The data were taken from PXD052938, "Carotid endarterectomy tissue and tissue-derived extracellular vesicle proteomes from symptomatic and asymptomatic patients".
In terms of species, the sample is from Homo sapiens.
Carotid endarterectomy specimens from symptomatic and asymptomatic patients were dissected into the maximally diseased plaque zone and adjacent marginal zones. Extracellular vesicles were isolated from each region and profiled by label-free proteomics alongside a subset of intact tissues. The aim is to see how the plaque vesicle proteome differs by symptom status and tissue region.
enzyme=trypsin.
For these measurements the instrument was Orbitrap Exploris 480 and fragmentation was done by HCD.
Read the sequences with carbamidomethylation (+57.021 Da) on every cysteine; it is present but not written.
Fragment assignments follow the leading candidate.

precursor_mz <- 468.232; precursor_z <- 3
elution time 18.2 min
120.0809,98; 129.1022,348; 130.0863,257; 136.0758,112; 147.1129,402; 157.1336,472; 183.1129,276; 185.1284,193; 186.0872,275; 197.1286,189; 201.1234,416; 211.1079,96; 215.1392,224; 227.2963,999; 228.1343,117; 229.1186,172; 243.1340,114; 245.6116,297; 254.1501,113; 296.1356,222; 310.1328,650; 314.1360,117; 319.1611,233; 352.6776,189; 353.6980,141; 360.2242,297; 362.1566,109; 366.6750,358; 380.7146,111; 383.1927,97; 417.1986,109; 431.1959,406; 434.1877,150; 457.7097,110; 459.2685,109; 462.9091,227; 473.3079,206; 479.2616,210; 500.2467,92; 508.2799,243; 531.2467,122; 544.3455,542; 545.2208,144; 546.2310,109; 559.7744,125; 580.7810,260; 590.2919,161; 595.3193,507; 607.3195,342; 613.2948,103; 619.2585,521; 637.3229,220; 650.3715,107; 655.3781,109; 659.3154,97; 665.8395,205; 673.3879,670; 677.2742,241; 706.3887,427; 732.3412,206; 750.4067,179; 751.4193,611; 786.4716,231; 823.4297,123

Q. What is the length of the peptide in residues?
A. 12 residues.

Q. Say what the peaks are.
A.
y1+ +K: 147.11
y3+ +GD: 319.16
y4+ +D: 434.19
y6+ +DQ: 677.27
y9++ +RDL: 531.25
y10++ +V: 580.78
y11++ +I: 637.32
b2+ +EI: 243.13
y1-H2O+: 129.10
y1-NH3+: 130.09
y5-NH3+: 545.22
b5-H2O+: 595.32
b7-H2O+: 823.43
a2+: 215.14

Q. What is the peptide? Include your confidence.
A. EIVRDLDQDGDK
Posterior probability: 99%